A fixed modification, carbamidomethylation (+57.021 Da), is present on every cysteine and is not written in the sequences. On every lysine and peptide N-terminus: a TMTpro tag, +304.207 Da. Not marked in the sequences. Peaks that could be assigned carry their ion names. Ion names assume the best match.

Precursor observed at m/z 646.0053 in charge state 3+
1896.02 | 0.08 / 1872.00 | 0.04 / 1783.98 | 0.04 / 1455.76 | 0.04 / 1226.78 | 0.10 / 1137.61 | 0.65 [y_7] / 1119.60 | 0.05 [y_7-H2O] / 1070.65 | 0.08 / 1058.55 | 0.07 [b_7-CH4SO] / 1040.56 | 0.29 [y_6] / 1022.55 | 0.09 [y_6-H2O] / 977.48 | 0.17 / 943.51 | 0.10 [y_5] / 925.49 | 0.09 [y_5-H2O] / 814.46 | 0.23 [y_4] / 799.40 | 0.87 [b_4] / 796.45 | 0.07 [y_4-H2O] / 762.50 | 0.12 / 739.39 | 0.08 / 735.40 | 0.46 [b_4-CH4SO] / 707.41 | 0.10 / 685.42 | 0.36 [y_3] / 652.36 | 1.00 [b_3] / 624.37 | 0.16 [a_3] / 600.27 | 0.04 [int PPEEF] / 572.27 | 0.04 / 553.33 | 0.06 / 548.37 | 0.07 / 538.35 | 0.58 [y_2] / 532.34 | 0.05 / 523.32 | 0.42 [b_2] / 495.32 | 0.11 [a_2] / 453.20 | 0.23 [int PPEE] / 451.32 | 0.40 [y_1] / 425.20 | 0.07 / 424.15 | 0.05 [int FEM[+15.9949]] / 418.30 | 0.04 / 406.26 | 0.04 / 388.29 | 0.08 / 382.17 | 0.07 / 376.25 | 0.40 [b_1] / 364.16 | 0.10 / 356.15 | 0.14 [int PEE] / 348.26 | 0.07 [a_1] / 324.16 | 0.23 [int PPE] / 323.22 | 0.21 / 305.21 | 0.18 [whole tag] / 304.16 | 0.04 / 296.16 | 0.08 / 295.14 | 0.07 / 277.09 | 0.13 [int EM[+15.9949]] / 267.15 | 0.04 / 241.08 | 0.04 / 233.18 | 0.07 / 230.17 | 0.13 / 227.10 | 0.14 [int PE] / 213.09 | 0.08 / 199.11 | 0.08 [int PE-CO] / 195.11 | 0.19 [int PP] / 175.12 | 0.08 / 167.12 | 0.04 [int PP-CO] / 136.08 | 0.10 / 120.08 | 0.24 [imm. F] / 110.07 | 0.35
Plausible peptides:
1. AFEM[+15.9949]PPEEFSK - high, 99%
Formula: C76[13C]14H136N14[15N]4O26S | Mass error: -0.2 ppm | Matched intensity: 75% | Backbone bonds with an ion: 10 of 10 | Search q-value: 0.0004 | Species: Python bivittatus | Neutral mass: 1934.994 Da | Stretches of unproven order: none

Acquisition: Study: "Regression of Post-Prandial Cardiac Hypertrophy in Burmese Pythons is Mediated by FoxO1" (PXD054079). Sample source (organism): Python bivittatus. Experimental condition: material: heart ventricle tissue; mixed: pooled feeding timepoints (TMT multiplex). Digested with trypsin. For these measurements the instrument was Q Exactive HF-X. Multiply charged fragments may be listed at their singly charged m/z, since the data were charge-deconvoluted.